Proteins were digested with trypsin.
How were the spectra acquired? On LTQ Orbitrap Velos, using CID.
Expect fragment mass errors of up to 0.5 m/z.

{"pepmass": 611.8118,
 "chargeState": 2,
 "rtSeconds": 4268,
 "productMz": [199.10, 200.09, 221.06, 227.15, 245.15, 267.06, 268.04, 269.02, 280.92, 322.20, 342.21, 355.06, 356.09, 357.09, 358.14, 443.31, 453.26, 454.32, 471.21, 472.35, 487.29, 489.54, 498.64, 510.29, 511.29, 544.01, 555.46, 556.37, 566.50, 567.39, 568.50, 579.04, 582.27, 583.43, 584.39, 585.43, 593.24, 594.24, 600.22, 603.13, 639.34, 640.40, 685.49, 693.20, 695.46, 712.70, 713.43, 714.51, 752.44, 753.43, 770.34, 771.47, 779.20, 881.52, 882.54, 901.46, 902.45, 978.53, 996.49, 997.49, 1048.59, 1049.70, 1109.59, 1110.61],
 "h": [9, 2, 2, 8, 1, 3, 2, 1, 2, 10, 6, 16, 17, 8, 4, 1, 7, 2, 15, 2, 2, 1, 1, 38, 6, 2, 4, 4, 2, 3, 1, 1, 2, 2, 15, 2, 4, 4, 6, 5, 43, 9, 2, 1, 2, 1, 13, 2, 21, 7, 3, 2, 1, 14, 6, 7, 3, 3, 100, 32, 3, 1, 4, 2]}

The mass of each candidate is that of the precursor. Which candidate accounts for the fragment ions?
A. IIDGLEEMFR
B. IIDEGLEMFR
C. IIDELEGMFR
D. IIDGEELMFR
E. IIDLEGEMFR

Answer: C
The matched b and y ions number 14 for A, 16 for B, 18 for C, 14 for D and 15 for E.

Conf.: near certain, 99%
Peak assignments:
| m/z | ion |
|---|---|
| 199.10 | a(2) |
| 227.15 | b(2) |
| 322.20 | y(2) |
| 342.21 | b(3) |
| 471.21 | b(4) |
| 472.35 | b(4) M+1 |
| 510.29 | y(4) |
| 511.29 | y(4) M+1 |
| 555.46 | y(9)(2+) |
| 584.39 | b(5) |
| 585.43 | b(5) M+1 |
| 639.34 | y(5) |
| 640.40 | y(5) M+1 |
| 695.46 | b(6)-H2O |
| 713.43 | b(6) |
| 714.51 | b(6) M+1 |
| 752.44 | y(6) |
| 770.34 | b(7) |
| 771.47 | b(7) M+1 |
| 881.52 | y(7) |
| 882.54 | y(7) M+1 |
| 901.46 | b(8) |
| 902.45 | b(8) M+1 |
| 978.53 | y(8)-H2O |
| 996.49 | y(8) |
| 997.49 | y(8) M+1 |
| 1048.59 | b(9) |
| 1049.70 | b(9) M+1 |
| 1109.59 | y(9) |
| 1110.61 | y(9) M+1 |